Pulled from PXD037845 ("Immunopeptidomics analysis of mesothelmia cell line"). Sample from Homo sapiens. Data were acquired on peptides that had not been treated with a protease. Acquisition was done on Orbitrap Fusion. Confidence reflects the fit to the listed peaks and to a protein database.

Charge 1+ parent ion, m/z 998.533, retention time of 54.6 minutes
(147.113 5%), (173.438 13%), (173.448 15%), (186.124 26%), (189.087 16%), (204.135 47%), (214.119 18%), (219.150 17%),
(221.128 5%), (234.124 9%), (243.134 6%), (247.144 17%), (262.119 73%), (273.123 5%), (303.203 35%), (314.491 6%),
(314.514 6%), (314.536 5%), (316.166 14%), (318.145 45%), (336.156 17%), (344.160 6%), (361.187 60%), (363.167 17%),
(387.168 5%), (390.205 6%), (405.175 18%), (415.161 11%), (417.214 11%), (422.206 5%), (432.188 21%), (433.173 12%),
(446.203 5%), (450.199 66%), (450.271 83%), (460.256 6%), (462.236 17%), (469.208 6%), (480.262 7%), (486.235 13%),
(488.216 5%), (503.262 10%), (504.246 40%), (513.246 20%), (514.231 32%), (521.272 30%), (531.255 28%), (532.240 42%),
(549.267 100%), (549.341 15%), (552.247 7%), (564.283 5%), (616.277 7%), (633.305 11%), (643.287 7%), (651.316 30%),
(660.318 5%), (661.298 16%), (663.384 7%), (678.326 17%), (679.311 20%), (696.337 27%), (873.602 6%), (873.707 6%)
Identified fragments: y1 at 147.113, y2 at 204.135, y3 at 303.203, y4 at 450.271, y5 at 549.341, y6 at 663.384, b2 at 189.087, b3 at 336.156, b4 at 450.199, b5 at 549.267, b6 at 696.337, y2-H2O at 186.124, b4-H2O at 432.188, b4-NH3 at 433.173, b5-H2O at 531.255, b5-NH3 at 532.240, b6-H2O at 678.326, b6-NH3 at 679.311, a4 at 422.206, a5 at 521.272, internal NV at 214.119, internal VF-CO at 219.150, internal FN-CO at 234.124, internal VF at 247.144, internal FN at 262.119, internal FNV at 361.187, internal TFN at 363.167, internal NVFV at 460.256, internal TFNV at 462.236
Best match: STFNVFVGK
Chance of being right: 0.99
Also possible: nothing close
Mods: none
Elemental formula: C47H71N11O13
Monoisotopic mass: 997.5233 Da
From protein: Peptidyl-prolyl cis-trans isomerase FKBP9 (FKBP9, O95302)
Order not shown by the fragments: S1-T2